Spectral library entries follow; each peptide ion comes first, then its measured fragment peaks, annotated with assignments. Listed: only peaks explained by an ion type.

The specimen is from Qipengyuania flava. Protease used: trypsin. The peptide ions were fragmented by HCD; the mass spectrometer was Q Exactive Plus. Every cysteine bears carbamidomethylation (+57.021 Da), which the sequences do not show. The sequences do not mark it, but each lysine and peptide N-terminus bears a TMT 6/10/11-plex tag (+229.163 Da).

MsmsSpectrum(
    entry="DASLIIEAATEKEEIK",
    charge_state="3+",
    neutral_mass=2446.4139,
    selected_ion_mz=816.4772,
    mz_values=[230.170,345.197,376.274,416.233,489.358,503.264,552.855,616.349,618.404,667.901,729.433,738.937,747.442,810.476,842.519,859.997,915.518,916.532,971.560,980.041,1036.572],
    intensity_values=[1.000,0.488,0.563,0.265,0.335,0.366,0.384,0.652,0.169,0.267,0.739,0.354,0.205,0.322,0.291,0.273,0.241,0.296,0.300,0.286,0.195],
    annotation=["whole tag","b1","y1","b2","y2","b3","y5^2+","b4","y3","y7^2+","b5","y9^2+","y4","precursor-18^3+","b6","y11^2+","b13^2+","y12^2+","b7","b14^2+","b15^2+"]
)
Estimated probability: 0.99

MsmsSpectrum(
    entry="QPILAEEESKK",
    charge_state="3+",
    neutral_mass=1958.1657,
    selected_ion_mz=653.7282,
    mz_values=[183.149,211.143,230.170,324.229,330.233,358.228,376.275,410.786,475.307,539.831,568.362,639.871,647.720,681.450,696.410,801.477,1278.728],
    intensity_values=[0.140,0.094,0.883,0.072,0.387,0.864,0.255,0.157,0.100,0.137,0.112,0.144,0.065,0.071,0.110,1.000,0.081],
    annotation=["internal-PI-28","internal-PI","whole tag","internal-PIL","a1","b1","y1","y3^2+","y4^2+","y5^2+","b3","y7^2+","precursor-18^3+","b4","y8^2+","y10^2+","y7"]
)
Estimated probability: 0.99

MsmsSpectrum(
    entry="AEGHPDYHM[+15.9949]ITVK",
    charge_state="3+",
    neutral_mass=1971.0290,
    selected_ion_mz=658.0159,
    mz_values=[110.071,136.076,230.170,301.128,376.275,418.707,430.247,475.342,500.241,576.390,596.337,624.329,636.683,642.286,689.475,772.512,999.470],
    intensity_values=[1.000,0.275,0.638,0.218,0.702,0.657,0.169,0.334,0.316,0.741,0.387,0.769,0.459,0.249,0.684,0.743,0.256],
    annotation=["imm. H","imm. Y","whole tag","internal-YH","y1","b6^2+","b2","y2","b7^2+","y3","a4","b4","precursor-64^3+","b9^2+","y4","y5-64","b7"]
)
Estimated probability: 0.99

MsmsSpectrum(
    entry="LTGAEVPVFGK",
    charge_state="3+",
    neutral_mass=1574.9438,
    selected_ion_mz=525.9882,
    mz_values=[102.055,120.081,169.133,197.128,230.169,290.685,343.255,344.198,376.275,388.746,433.296,444.300,501.324,544.364,572.359,580.364,673.406,679.433,701.402,772.473,776.483,800.469],
    intensity_values=[0.062,0.153,0.570,0.216,0.146,0.017,0.077,0.013,0.095,0.058,0.487,0.064,0.105,0.043,0.248,0.840,0.178,0.157,1.000,0.065,0.188,0.391],
    annotation=["imm. E","imm. F","internal-VP-28","internal-VP","whole tag","y3^2+","b1","internal-PVF","y1","y5^2+","y2","b2","b3","a4","b4","y3","a5","y4","b5","a6","y5","b6"]
)
Estimated probability: 0.99

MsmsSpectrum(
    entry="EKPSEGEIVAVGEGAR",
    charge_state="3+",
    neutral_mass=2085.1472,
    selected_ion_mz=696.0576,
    mz_values=[158.092,175.119,230.170,303.176,359.210,489.241,515.303,608.332,659.345,664.880,690.040,714.412,749.928,758.408,1000.523,1057.547],
    intensity_values=[0.199,1.000,0.835,0.297,0.345,0.181,0.174,0.823,0.347,0.535,0.210,0.257,0.318,0.241,0.163,0.585],
    annotation=["y1-17","y1","whole tag","y3","b1","y5","b5^2+","b7^2+","y7","b8^2+","precursor-18^3+","b9^2+","b10^2+","y8","y10","y11"]
)
Estimated probability: 0.99